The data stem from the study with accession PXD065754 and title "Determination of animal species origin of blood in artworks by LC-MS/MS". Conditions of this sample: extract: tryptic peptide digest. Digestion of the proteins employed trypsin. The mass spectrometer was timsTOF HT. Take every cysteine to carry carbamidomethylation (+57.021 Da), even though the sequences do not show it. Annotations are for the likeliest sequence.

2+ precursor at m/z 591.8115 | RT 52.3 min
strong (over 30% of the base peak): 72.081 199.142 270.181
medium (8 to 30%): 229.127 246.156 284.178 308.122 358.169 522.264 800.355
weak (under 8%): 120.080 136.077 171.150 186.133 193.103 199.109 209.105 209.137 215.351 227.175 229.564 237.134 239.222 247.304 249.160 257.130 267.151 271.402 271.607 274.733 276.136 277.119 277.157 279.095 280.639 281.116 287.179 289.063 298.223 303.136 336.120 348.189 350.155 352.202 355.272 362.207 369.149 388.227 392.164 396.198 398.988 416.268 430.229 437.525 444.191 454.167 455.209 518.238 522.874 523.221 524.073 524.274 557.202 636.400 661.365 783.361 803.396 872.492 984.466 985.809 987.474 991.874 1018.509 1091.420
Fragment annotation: 72.081 = V immonium; 120.080 = F immonium; 136.077 = Y immonium; 171.150 = a2+; 199.142 = b2+; 229.127 = y2-NH3+; 246.156 = y2+; 270.181 = b3+; 277.119 = FE internal; 279.095 = YD internal; 348.189 = ALY internal; 358.169 = y3-NH3+; 392.164 = y6-NH3++; 522.264 = y4+; 661.365 = b6+; 800.355 = y6+; 984.466 = y8+
Suggested sequence: VVALYDFEAR (95%)
Formula: C55H83N13O16
Precursor error: +0.3 ppm
Explained intensity: 61%
Neutral mass: 1181.608 Da
Order taken from the database: Y5-D6, F7-E8, A9-R10